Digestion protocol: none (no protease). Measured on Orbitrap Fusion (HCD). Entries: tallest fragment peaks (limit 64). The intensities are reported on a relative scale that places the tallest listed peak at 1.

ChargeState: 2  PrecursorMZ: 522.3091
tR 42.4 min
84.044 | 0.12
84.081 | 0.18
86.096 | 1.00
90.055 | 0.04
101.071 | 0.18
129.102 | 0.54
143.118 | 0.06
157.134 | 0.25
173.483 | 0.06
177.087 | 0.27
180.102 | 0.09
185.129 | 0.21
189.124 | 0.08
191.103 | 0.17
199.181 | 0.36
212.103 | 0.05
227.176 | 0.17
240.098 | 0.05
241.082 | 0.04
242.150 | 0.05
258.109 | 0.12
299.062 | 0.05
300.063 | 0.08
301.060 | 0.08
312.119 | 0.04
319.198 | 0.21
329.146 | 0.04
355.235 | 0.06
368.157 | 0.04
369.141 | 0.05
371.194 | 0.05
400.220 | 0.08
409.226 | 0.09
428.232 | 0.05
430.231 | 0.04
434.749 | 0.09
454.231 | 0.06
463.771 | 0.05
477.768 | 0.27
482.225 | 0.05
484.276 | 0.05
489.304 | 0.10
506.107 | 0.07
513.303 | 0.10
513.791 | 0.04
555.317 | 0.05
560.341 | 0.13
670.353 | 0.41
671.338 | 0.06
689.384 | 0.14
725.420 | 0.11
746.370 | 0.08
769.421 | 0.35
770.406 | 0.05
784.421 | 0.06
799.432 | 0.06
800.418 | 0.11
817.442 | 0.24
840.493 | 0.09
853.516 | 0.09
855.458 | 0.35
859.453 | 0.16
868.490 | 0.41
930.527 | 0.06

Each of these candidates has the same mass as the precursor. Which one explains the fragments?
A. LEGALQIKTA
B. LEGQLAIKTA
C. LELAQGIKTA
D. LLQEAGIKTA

LLQEAGIKTA, option D. Matches (b and y ions) = 9 for A, 6 for B, 8 for C and 15 for D.

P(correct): 99%
Assignments: [(90.06, "y1"), (191.10, "y2"), (319.20, "y3"), (489.30, "y5"), (560.34, "y6"), (689.38, "y7"), (817.44, "y8"), (409.23, "y8 2+"), (930.53, "y9"), (227.18, "b2"), (355.24, "b3"), (484.28, "b4"), (555.32, "b5"), (725.42, "b7"), (853.52, "b8"), (799.43, "y8-H2O"), (800.42, "y8-NH3"), (400.22, "y8-H2O 2+"), (199.18, "a2"), (513.30, "parent-H2O 2+"), (513.79, "parent-NH3 2+"), (240.10, "internal EAG-H2O"), (242.15, "internal AGI"), (258.11, "internal EAG"), (329.15, "internal QEA"), (371.19, "internal LQE"), (84.04, "E-H2O immonium"), (84.08, "K-NH3 immonium"), (86.10, "L/I immonium"), (101.07, "Q immonium")]